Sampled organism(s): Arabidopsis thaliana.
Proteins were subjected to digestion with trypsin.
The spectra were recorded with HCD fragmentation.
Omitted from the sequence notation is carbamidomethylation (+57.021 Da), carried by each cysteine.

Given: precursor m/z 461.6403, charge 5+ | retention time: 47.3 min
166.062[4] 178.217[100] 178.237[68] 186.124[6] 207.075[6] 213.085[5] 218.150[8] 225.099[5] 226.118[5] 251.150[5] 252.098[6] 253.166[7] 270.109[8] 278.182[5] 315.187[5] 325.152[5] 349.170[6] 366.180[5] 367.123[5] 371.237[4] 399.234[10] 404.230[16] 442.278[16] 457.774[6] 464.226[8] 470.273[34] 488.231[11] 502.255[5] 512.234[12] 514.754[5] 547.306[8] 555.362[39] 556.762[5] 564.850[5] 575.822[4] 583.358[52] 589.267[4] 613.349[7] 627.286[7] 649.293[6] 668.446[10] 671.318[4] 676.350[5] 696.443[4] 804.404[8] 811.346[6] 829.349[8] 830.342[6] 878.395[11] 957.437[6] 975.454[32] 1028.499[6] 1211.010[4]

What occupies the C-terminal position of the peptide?
Lysine (K)

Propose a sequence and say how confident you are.
LREAIINGPDIHPGATHYSDK (confident)

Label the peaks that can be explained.
  226.118 internal PGA
  253.166 b2-NH3
  270.109 internal GPD
  325.152 y5++
  349.170 y3
  366.180 internal DIH
  371.237 a3
  399.234 b3
  442.278 a4
  464.226 internal PGATH
  470.273 b4
  488.231 y9++
  512.234 y4
  555.362 a5
  556.762 y10++
  583.358 b5
  627.286 internal PGATHY
  649.293 y5
  668.446 a6
  696.443 b6
  878.395 y8
  957.437 y9-H2O
  975.454 y9
Likely co-fragmented peptide: AGKFPTLVSHQESLEAK/4 at m/z 461.25, with y2 218.150, b4 404.230, y5 547.306, y6 676.350, y9 1028.499